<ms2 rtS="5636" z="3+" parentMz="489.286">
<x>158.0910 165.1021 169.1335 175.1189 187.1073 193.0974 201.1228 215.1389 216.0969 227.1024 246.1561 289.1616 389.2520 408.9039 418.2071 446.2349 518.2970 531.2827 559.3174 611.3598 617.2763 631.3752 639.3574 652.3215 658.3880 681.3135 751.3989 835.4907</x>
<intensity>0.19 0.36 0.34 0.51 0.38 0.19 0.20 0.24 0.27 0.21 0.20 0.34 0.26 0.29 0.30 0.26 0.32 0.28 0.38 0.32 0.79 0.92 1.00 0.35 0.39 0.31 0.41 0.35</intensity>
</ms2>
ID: GVRPASAPVLETLR
ID confidence: probable, 90%
PTMs: none
Chemical formula: C64H112N20O19
Theoretical neutral mass: 1464.8413 Da
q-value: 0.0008
Protein match: Shikimate dehydrogenase (NADP(+)) (aroE, P43904)
Protein's organism: Pseudomonas aeruginosa
Precursor neutral mass: 1464.836 Da
Fragment matches:
639.3574: b7
631.3752: y5
175.1189: y1
835.4907: b9
518.2970: y4
611.3598: a7
389.2520: y3
158.0910: y1-17

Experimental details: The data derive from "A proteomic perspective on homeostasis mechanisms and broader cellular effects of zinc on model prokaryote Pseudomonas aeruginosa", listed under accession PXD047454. Species sampled: Pseudomonas aeruginosa PAO1. Conditions of this sample: material: cells; medium: M9 minimal medium; time: 16 h (mid-log phase). Protein cleavage by trypsin. Data were collected on Q Exactive.